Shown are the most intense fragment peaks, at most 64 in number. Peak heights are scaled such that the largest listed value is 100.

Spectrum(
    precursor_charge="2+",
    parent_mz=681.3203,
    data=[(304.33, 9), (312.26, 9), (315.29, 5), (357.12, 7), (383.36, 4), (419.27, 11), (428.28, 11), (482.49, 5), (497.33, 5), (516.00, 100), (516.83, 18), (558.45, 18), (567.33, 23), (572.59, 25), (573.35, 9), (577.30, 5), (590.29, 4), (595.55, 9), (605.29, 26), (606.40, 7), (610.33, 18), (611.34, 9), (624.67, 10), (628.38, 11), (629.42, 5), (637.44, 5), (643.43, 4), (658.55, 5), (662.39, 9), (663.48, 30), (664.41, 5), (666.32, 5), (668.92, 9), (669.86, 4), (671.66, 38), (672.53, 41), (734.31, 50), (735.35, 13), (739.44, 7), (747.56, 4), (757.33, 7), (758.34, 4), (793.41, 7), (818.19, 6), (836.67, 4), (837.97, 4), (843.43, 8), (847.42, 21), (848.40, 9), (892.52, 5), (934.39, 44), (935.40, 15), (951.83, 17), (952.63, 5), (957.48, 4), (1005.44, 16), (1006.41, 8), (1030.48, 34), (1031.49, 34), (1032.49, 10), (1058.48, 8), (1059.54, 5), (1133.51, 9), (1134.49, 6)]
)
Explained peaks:
- 304.33: y2
- 357.12: b3
- 419.27: y3
- 428.28: b4
- 497.33: b5-H2O
- 558.45: y9-H2O^2+
- 567.33: y9^2+
- 605.29: y4
- 606.40: y4 isotope
- 610.33: b6-H2O
- 628.38: b6
- 629.42: b6 isotope
- 672.53: precursor-H2O^2+
- 734.31: y5
- 735.35: y5 isotope
- 739.44: b7-H2O
- 757.33: b7
- 758.34: b7 isotope
- 847.42: y6
- 848.40: y6 isotope
- 934.39: y7
- 935.40: y7 isotope
- 1005.44: y8
- 1006.41: y8 isotope
- 1058.48: b9
- 1059.54: b9 isotope
- 1133.51: y9
- 1134.49: y9 isotope
Candidates, best first:
1. LDQASIEWDER (prob. 99%)
Calculated monoisotopic mass: 1360.6259 Da | Mass error: +0.1 ppm | Observed mass: 1360.626 Da | Order not shown by the fragments: L1-D2, E10-R11

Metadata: The study covers Bathymodiolus thermophilus and Bathymodiolus azoricus. Sample details: material: gill tissue. The digesting enzyme was trypsin. Fragment masses are of low resolution, good to about 0.5 m/z.